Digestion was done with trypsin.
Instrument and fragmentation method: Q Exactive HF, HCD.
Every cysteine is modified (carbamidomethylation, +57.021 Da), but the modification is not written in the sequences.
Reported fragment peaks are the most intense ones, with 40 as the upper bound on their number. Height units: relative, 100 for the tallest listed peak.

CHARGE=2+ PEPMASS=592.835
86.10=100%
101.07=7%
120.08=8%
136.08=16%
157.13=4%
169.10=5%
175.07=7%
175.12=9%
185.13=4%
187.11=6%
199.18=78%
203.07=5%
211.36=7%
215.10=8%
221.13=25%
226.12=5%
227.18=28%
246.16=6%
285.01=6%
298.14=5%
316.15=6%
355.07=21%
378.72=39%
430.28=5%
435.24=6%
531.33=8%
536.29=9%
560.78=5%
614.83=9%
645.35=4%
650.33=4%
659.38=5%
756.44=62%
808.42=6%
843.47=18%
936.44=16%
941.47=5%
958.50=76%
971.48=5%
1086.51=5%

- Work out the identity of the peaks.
  175.12 y1 | 246.16 y2 | 430.28 y4 | 531.33 y5 | 659.38 y6 | 756.44 y7 | 378.72 y7^2+ | 843.47 y8 | 958.50 y9 | 536.29 y10^2+ | 227.18 b2 | 941.47 y9-NH3 | 808.42 b8-H2O | 199.18 a2 | 157.13 internal AI-CO | 175.07 internal N[Deamidated]S-CO | 185.13 internal AI | 203.07 internal N[Deamidated]S | 226.12 internal PQ | 298.14 internal LN[Deamidated]S-H2O | 316.15 internal LN[Deamidated]S | 86.10 Imm-L/I | 101.07 Imm-Q

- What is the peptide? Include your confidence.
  {"LLN[Deamidated]SPQTAIAR": 0.99}

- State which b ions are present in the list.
  b2.

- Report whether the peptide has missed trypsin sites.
  No missed sites.

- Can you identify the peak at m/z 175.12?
  m/z 175.12 is due to y1, that is, the last residue (R), charge 1+.